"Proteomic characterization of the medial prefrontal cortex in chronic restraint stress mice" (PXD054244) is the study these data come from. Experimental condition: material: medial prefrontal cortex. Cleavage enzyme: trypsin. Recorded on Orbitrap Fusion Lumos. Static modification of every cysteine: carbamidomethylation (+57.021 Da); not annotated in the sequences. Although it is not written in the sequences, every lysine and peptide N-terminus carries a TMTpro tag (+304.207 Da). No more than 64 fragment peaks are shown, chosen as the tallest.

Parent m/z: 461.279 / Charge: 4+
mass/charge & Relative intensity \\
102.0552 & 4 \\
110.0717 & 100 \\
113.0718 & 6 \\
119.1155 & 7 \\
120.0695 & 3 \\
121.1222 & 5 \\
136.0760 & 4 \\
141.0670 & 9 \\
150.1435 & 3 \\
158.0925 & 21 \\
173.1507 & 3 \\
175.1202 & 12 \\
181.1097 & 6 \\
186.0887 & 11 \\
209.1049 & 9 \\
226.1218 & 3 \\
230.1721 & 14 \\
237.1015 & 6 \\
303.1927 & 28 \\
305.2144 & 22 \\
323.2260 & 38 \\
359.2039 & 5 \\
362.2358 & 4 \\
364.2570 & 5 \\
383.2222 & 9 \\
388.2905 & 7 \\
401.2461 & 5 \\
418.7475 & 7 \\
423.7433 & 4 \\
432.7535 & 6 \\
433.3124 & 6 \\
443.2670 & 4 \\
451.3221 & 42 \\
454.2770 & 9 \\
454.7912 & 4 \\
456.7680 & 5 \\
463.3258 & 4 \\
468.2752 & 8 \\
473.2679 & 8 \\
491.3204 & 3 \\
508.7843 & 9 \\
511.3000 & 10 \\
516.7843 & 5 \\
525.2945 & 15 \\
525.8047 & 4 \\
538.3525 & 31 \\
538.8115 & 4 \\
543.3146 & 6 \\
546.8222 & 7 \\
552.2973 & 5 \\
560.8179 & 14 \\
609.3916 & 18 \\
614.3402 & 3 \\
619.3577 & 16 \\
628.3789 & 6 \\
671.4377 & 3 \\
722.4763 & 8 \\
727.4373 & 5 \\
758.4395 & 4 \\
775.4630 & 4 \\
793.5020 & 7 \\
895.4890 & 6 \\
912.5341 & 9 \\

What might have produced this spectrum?
NAVSVHHALASK (high)

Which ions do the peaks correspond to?
H immonium 110.0717, HA-CO internal 181.1097, HA internal 209.1049, tag ion 305.2144, y1-H2O+ 433.3124, y1+ 451.3221, b6++ 456.7680, b2-NH3+ 473.2679, b7-NH3++ 516.7843, b7++ 525.2945, y7-NH3++ 525.8047, y2+ 538.3525, b8-NH3++ 552.2973, b8++ 560.8179, y3+ 609.3916, y4+ 722.4763, b5-NH3+ 758.4395, b5+ 775.4630, y5+ 793.5020, b6-NH3+ 895.4890, b6+ 912.5341

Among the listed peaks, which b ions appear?
b5, b6, b7 and b8.

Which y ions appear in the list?
y1, y2, y3, y4 and y5.